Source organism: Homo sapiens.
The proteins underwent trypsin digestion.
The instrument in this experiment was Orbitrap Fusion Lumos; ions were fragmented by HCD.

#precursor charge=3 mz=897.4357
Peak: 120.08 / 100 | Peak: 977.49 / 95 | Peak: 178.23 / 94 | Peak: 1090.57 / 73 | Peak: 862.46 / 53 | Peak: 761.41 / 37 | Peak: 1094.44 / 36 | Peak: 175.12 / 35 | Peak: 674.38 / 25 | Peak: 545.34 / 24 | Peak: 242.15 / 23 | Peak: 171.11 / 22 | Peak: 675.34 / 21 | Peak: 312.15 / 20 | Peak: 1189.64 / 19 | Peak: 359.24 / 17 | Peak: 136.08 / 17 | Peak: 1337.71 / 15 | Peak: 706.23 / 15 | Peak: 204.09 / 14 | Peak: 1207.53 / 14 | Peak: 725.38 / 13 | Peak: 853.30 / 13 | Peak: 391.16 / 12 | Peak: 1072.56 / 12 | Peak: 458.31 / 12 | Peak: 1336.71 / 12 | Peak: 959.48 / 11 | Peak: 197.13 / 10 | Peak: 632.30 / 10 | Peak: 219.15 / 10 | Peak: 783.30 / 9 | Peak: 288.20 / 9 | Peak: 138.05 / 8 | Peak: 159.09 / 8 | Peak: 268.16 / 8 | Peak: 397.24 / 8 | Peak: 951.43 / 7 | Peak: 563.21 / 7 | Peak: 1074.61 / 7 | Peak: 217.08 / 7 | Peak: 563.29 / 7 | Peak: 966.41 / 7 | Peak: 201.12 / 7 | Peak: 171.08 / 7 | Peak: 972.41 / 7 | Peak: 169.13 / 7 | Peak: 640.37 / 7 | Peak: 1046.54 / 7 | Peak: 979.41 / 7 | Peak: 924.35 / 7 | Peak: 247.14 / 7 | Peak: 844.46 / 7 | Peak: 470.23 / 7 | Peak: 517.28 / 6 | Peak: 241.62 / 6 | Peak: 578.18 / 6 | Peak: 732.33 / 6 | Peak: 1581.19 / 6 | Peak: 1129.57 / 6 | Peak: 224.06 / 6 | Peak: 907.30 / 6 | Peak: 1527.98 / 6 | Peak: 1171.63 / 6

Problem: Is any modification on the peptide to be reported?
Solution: Yes, as follows: trioxidation on C7.

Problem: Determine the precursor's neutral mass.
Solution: The expression (m/z − 1.00728) × 3 evaluates to 2689.285 Da.

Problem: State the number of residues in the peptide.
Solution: The peptide is 24 residues long.

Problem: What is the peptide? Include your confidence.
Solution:
1) AVAFQDC(+47.98)PVDLFFVLDTSESVALR (fairly confident)

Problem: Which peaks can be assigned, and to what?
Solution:
120.08	imm. F
977.49	y9
1090.57	y10
862.46	y8
761.41	y7
1094.44	b10
175.12	y1
674.38	y6
545.34	y5
242.15	b3
171.11	b2
312.15	internal-PVD
1189.64	y11
359.24	y3
1337.71	y12 M+1
1207.53	b11
391.16	internal-FQD
1072.56	y10-H2O
458.31	y4
1336.71	y12
959.48	y9-H2O
197.13	internal-PV
632.30	b6
219.15	internal-FV-CO
783.30	b7
288.20	y2
951.43	a9
217.08	internal-DT
169.13	internal-PV-CO
979.41	b9
247.14	internal-FV
517.28	b5
1171.63	y11-H2O